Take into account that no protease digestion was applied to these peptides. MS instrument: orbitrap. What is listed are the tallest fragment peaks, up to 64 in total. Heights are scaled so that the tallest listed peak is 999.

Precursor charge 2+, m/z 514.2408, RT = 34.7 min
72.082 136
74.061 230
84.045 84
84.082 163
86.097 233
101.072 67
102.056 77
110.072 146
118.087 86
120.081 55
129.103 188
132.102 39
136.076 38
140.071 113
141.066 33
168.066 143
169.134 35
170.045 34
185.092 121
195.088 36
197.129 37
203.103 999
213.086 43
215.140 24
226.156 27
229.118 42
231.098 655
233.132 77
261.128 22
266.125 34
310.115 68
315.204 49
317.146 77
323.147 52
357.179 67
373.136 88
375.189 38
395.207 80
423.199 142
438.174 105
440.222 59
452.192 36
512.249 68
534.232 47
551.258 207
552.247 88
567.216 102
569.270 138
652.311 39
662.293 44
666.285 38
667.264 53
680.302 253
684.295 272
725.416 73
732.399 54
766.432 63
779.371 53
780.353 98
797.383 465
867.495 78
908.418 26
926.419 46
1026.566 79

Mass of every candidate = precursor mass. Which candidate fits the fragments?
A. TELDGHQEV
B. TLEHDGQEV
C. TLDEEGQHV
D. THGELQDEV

Answer: A

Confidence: 99%
Assigned peaks: immonium V 72.082; a1+ 74.061; immonium E-H2O 84.045; immonium L/I 86.097; immonium Q 101.072; immonium E 102.056; immonium H 110.072; y1+ 118.087; int. GH 195.088; a2+ 203.103; b2-H2O+ 213.086; y2-H2O+ 229.118; b2+ 231.098; int. HQ 266.125; int. DGH 310.115; int. GHQ 323.147; y3-H2O+ 357.179; y3+ 375.189; int. LDGH 423.199; int. DGHQ 438.174; int. GHQE 452.192; y4+ 512.249; y5-H2O+ 551.258; y5-NH3+ 552.247; y5+ 569.270; y6-H2O+ 666.285; y6-NH3+ 667.264; y6+ 684.295; y7-H2O+ 779.371; y7-NH3+ 780.353; y7+ 797.383; y8-H2O+ 908.418; y8+ 926.419